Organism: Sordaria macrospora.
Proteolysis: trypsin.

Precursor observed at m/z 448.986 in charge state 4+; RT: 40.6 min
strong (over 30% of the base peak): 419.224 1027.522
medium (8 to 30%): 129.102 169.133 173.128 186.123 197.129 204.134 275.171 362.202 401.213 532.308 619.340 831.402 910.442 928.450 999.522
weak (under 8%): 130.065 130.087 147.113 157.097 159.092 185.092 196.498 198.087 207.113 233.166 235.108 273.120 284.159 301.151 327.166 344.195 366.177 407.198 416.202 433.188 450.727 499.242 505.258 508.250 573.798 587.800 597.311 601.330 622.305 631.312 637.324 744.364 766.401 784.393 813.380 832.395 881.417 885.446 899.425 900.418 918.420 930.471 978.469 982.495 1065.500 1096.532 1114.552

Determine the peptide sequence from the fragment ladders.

Given a precursor m/z of 448.986 and a charge of 4+, the neutral mass equals 1791.915 Da.

The y ions, taken from the C-terminus, build up from water plus a proton (19.018):
y1 147.113: +128.095 = K
y2 204.134: +57.021 = G
y3 275.171: +71.037 = A
y4 362.202: +87.031 = S
y5 419.224: +57.022 = G
y6 532.308: +113.084 = L/I
y7 619.340: +87.032 = S
y8 766.401: +147.061 = F
The whole peptide (MH+) lies 1026.52 above the last y ion, matching an unresolved gap

b ladder as read from the N-terminus, with a proton (1.007) as the base:
b2 186.123: +185.116 = a gap (could be G + K, in either order)
b3 301.151: +115.028 = D
b? 744.364: +443.213 = an unresolved gap
b? 831.402: +87.038 = S
b? 928.450: +97.048 = P
b? 1027.522: +99.072 = V

Reading, N- to C-terminus: {185.116}D{443.213}SPVFSLGSAGK (unresolved stretches are given as masses). Mass does not tell L from I, so L stands for either.

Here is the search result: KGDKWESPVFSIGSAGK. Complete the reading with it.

185.116 = KG (calculated 185.116)
443.213 = KWE (calculated 443.217)
Whole peptide: calculated 1791.916 Da, measured 1791.915.

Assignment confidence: firm
Ion assignments: y1 = 147.113, y2 = 204.134, y3 = 275.171, y4 = 362.202, y5 = 419.224, y6 = 532.308, y7 = 619.340, y8 = 766.401, b2 = 186.123, b3 = 301.151, b6 = 744.364, b7 = 831.402, b7^2 = 416.202, b8 = 928.450, b9 = 1027.522, b10^2 = 587.800, b11^2 = 631.312, y1-H2O = 129.102, y1-NH3 = 130.087, y4-H2O = 344.195, y5-H2O = 401.213, y7-H2O = 601.330, b5-H2O = 597.311, b7-H2O = 813.380, b7-H2O^2 = 407.198, b8-H2O = 910.442, b9-H2O^2 = 505.258, b11-H2O^2 = 622.305, a9 = 999.522, internal SP-CO = 157.097, internal PV-CO = 169.133, internal SP = 185.092, internal PV = 197.129, internal FS-CO = 207.113, internal FS = 235.108, internal GSAG = 273.120, internal SPV = 284.159, imm W = 159.092